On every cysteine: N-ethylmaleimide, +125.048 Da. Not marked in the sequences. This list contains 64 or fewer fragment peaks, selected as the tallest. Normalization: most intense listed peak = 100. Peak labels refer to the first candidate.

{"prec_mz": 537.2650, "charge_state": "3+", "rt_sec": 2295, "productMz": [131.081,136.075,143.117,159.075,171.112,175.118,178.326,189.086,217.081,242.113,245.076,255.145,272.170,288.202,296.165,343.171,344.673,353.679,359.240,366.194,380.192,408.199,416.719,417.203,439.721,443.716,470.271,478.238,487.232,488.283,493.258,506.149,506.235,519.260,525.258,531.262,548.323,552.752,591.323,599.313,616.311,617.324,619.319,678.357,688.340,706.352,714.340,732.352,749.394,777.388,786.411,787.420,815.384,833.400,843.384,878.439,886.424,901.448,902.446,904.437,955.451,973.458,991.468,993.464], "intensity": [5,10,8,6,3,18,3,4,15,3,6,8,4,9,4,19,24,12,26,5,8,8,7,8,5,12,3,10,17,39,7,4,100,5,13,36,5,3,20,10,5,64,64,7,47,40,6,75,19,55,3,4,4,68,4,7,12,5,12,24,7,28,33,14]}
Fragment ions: 506.235 -> b4+, 732.352 -> y6+, 833.400 -> y7+, 617.324 -> y5+, 619.319 -> b5+, 777.388 -> b7+, 688.340 -> b6-H2O+, 706.352 -> b6+, 488.283 -> y4+, 531.262 -> prec-H2O+++, 991.468 -> y9+, 973.458 -> y9-H2O+, 359.240 -> y3+, 904.437 -> y8+, 344.673 -> b6-H2O++, 591.323 -> a5+, 343.171 -> b3+, 749.394 -> a7+, 175.118 -> y1+, 487.232 -> y9-H2O++, 217.081 -> int(TD), 993.464 -> b9+, 886.424 -> y8-H2O+, 443.716 -> y8-H2O++, 353.679 -> b6++, 478.238 -> a4+, 599.313 -> y5-H2O+, 136.075 -> imm(Y), 288.202 -> y2+, 417.203 -> y7++, 408.199 -> y7-H2O++, 380.192 -> b7-H2O++, 678.357 -> a6+, 878.439 -> b8+, 714.340 -> y6-H2O+, 159.075 -> int(SA), 245.076 -> int(DE), 439.721 -> b8++, 131.081 -> int(SA-CO), 815.384 -> y7-H2O+, 189.086 -> int(TD-CO), 470.271 -> y4-H2O+, 552.752 -> b10-H2O++
Candidate: RGEYISATDEEALR
Chance of being right: 99%
PTMs: none | Monoisotopic mass: 1608.7744 Da | Matched intensity: 89% | Bond coverage: 11 of 13

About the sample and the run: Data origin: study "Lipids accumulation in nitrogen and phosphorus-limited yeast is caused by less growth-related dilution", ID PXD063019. The study's record names Yarrowia lipolytica and Rhodotorula toruloides. Conditions of this sample: strain: IFO0880; material: cells; method: label-free data-dependent acquisition, Orbitrap Fusion Lumos. Digestion of the proteins employed trypsin. The spectra were recorded with HCD fragmentation.